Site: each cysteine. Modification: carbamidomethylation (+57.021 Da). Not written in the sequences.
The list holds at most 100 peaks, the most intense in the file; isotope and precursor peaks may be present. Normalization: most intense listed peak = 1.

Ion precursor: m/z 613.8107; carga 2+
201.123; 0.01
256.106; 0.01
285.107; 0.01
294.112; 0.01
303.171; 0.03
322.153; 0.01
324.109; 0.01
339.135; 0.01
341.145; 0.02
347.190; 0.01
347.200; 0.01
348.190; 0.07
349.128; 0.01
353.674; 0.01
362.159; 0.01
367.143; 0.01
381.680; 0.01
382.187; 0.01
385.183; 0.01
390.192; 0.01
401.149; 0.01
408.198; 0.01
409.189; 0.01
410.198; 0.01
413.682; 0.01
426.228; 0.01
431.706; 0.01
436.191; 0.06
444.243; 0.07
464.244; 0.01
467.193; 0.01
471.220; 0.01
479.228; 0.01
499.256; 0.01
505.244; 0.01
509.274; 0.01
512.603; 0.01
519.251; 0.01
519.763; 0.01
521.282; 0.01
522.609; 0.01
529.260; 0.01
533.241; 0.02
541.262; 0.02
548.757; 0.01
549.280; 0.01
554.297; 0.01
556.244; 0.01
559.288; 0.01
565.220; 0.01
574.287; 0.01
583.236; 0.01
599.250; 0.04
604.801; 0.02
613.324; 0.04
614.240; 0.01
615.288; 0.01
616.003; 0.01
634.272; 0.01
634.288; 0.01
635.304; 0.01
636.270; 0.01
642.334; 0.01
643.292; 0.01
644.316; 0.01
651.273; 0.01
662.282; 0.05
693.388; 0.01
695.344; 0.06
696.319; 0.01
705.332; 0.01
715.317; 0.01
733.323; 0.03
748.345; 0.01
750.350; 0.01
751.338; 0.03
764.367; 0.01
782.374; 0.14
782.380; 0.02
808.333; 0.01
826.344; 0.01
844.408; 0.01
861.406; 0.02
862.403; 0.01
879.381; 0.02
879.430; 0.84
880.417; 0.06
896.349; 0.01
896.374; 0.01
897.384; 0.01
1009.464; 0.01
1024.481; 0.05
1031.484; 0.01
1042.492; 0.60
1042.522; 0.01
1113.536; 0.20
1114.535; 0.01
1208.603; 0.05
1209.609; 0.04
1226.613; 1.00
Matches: {"IAYPSHNPEAK": "99%"}
Mass error: -1.9 ppm | Explained intensity: 79% | Backbone bonds with an ion: 8 of 10 | Taxon: Akkermansia muciniphila
Explained peaks:
y2-NH3	201.12
int(NPE)	341.15
y3	347.19
b3	348.19
y4-H2O	426.23
b8-H2O²⁺	431.71
int(PSHN)	436.19
y4	444.24
b9²⁺	505.24
int(PSHNP)	533.24
y5-NH3	541.26
y10-NH3²⁺	548.76
precursor-H2O²⁺	604.80
int(PSHNPE)	662.28
y6	695.34
y7-H2O	764.37
y7	782.38
y8-H2O	861.41
y8-H2O isotope	862.40
y8	879.43
b8	880.42
b9	1009.46
y9-H2O	1024.48
y9	1042.49
y10	1113.54
y10 isotope	1114.54
precursor	1226.61

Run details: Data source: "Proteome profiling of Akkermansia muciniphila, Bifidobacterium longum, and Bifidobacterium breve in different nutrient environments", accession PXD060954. Organism: Akkermansia muciniphila ATCC BAA-835. Cleaved with trypsin. Acquisition instrument: timsTOF Pro.